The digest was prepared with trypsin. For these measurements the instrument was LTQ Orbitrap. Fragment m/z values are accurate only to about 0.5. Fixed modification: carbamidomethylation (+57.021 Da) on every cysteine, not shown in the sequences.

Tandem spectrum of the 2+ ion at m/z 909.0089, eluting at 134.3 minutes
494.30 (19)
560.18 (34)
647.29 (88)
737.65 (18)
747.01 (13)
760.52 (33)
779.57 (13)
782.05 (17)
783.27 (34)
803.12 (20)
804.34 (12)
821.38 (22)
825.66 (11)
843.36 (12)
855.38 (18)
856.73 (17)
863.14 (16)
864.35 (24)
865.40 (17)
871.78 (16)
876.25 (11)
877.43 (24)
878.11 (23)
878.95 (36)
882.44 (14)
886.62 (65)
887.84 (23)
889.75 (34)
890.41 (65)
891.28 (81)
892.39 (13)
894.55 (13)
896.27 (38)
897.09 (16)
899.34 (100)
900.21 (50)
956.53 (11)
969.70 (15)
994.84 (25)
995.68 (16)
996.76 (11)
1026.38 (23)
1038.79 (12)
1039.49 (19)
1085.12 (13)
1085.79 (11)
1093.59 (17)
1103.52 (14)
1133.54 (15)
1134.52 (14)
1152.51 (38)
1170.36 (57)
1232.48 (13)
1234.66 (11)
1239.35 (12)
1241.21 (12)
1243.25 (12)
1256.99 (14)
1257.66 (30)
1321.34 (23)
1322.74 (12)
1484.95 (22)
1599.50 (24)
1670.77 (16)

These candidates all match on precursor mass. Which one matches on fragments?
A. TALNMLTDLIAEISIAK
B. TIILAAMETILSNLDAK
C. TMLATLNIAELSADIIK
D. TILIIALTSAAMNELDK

(B)
Matches (b and y ions) = 2 for A, 11 for B, 1 for C and 2 for D.

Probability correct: 0.99
Ion assignments: 494.30 b5-H2O, 560.18 y5, 647.29 y6, 760.52 y7, 843.36 b8, 855.38 y8-H2O, 956.53 y9-H2O, 1039.49 b10-H2O, 1103.52 y10, 1234.66 y11, 1257.66 b12, 1484.95 b14, 1670.77 b16